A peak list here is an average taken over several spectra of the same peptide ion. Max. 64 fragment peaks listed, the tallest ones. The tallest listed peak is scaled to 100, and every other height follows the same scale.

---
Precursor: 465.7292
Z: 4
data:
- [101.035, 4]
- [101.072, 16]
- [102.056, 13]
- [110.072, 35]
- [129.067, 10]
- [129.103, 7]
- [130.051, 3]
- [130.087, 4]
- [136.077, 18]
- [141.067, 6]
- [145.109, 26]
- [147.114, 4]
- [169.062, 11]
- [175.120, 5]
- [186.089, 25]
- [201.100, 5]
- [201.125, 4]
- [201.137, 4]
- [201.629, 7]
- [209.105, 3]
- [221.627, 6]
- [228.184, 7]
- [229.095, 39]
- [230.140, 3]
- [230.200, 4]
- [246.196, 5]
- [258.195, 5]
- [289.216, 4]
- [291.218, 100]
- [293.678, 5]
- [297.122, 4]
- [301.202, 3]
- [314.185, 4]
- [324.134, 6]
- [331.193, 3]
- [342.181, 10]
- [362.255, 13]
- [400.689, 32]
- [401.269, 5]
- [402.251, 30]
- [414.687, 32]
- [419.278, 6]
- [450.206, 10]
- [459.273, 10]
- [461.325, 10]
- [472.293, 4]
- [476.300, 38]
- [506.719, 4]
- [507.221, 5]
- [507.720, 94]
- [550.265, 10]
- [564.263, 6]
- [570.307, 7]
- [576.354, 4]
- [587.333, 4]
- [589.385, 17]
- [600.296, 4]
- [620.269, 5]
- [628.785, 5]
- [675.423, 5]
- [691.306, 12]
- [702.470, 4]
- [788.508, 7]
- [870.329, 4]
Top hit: (itraq4)-WEC(cam)AHADIEQGQK(itraq4), probability 0.99
Modified residues: an iTRAQ 4-plex tag on the N-terminus, carbamidomethylation on C3 and an iTRAQ 4-plex tag on K13
Calculated mass: 1858.8876 Da
Residues the ladder does not order: E2-C3
Annotation:
mz,ion
101.072,imm. Q
102.056,imm. E
110.072,imm. H
145.109,intact tag
186.089,QG internal
201.629,y2-NH3^2
209.105,AH internal
230.140,y3-NH3^2
291.218,y1
324.134,HAD internal
331.193,b1
401.269,y2-H2O
402.251,y2-NH3
414.687,b5^2
419.278,y2
450.206,b6^2
459.273,y3-NH3
476.300,y3
507.720,b7^2
564.263,b8^2
587.333,y4-NH3
620.269,b3
628.785,b9^2
691.306,b4

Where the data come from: Species: Plasmodium falciparum. For these spectra the fragmentation method was HCD.